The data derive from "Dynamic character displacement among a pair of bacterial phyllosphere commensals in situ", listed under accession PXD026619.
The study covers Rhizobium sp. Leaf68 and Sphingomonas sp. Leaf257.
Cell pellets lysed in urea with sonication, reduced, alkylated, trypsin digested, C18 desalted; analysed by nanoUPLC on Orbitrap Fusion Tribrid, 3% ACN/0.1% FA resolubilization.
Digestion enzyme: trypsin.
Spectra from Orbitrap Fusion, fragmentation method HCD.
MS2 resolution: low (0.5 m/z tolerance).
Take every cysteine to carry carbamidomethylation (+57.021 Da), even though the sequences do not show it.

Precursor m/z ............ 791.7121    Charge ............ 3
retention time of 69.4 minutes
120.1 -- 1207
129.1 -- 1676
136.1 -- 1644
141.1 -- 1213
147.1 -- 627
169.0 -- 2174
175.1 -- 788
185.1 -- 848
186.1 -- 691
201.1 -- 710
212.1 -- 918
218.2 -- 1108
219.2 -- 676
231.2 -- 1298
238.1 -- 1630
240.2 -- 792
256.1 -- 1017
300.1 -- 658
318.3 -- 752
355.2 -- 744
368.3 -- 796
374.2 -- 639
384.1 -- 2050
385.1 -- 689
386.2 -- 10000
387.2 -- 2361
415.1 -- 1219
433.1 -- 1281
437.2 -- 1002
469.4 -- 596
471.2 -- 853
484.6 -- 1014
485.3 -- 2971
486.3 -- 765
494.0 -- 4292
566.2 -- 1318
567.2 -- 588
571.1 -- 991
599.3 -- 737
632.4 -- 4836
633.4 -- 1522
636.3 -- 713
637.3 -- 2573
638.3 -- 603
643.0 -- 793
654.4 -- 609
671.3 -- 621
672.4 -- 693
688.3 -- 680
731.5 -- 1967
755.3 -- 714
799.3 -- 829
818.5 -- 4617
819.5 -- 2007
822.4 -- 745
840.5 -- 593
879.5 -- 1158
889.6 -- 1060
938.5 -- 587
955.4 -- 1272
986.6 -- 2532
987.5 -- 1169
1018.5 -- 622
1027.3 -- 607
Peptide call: LSPNGDSQGVDDSDPASVFVPAAK 99%
Chemical formula: C101H157N27O39; Error: +0.5 ppm; Explained intensity: 57%; Backbone bonds with an ion: 13 of 23; Stretches of unproven order: L1-G5, D6-S7, G9-V10, D11-D14, P21-A22
Peak identities: 147.1 -> y1 | 218.2 -> y2 | 386.2 -> y4 | 485.3 -> y5 | 632.4 -> y6 | 731.5 -> y7 | 818.5 -> y8 | 889.6 -> y9 | 986.6 -> y10 | 494.0 -> y10++ | 469.4 -> b5 | 671.3 -> b7 | 799.3 -> b8 | 955.4 -> b10 | 129.1 -> y1-H2O | 368.3 -> y4-H2O | 566.2 -> b6-H2O | 654.4 -> b7-NH3 | 938.5 -> b10-NH3 | 120.1 -> imm(F) | 387.2 -> y4 iso1 | 486.3 -> y5 iso1 | 633.4 -> y6 iso1 | 819.5 -> y8 iso1 | 987.5 -> y10 iso1